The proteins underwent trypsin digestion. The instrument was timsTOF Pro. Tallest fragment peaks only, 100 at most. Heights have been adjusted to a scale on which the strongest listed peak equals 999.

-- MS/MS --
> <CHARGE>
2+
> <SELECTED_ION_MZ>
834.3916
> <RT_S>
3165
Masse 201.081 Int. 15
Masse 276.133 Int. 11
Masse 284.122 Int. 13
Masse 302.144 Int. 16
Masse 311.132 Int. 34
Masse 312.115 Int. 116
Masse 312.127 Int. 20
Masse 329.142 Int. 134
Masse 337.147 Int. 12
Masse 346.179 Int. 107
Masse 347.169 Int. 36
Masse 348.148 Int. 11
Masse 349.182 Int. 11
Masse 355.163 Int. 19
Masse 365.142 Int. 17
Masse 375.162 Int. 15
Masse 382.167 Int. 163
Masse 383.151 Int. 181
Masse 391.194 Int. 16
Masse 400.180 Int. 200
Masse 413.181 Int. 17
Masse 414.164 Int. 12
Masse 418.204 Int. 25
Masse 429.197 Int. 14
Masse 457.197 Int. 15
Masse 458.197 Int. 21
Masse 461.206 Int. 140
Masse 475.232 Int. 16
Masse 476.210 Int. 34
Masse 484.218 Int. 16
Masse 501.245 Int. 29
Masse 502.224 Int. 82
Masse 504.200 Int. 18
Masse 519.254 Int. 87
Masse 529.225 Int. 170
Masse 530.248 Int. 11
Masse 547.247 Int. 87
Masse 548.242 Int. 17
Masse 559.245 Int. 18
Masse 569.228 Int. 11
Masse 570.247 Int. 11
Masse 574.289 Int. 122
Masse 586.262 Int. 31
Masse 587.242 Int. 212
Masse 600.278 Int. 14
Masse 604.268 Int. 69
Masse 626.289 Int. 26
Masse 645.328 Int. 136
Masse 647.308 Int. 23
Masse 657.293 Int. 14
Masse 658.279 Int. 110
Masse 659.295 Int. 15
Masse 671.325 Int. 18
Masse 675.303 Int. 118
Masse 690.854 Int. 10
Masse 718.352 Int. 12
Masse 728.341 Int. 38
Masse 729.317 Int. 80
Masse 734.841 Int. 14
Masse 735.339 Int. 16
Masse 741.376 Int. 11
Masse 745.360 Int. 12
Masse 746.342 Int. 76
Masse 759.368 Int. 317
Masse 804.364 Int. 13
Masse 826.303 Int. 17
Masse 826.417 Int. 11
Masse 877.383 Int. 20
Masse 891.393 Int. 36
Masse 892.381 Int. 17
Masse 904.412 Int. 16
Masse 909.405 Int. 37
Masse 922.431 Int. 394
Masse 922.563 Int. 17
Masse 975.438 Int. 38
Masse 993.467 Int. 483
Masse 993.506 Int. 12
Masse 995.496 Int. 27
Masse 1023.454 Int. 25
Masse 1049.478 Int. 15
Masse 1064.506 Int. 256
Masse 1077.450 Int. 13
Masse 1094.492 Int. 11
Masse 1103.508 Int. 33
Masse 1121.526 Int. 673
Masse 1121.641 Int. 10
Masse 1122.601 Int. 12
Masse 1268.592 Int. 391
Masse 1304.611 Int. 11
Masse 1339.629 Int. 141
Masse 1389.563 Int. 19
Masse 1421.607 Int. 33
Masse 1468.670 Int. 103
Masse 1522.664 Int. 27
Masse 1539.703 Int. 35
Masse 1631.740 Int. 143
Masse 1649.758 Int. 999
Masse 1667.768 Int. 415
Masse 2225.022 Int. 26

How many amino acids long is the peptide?
16 residues long.

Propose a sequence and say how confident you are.
QAEAFGAAYNAIDGNR 0.99

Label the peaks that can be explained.
- y3, 346.179
- y4, 461.206
- y5, 574.289
- y6, 645.328
- y7, 759.368
- y8, 922.431
- y9, 993.467
- y10, 1064.506
- y11, 1121.526
- y12, 1268.592
- y13, 1339.629
- y14, 1468.670
- y14++, 734.841
- y15, 1539.703
- b3, 329.142
- b4, 400.180
- b5, 547.247
- b6, 604.268
- b7, 675.303
- b8, 746.342
- b9, 909.405
- b10, 1023.454
- b11, 1094.492
- y8-H2O, 904.412
- y11-H2O, 1103.508
- y12-NH3++, 626.289
- y15-NH3, 1522.664
- b3-H2O, 311.132
- b3-NH3, 312.115
- b4-H2O, 382.167
- b4-NH3, 383.151
- b6-H2O, 586.262
- b6-NH3, 587.242
- b7-H2O, 657.293
- b7-NH3, 658.279
- b8-NH3, 729.317
- b9-H2O, 891.393
- b9-NH3, 892.381
- b11-NH3, 1077.450
- a5, 519.254
- a7, 647.308
- precursor, 1667.768
- internal AFG, 276.133
- internal AFGA, 347.169
- y14++ M+1, 735.339

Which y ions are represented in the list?
y3, y4, y5, y6, y7, y8, y9, y10, y11, y12, y13, y14 and y15.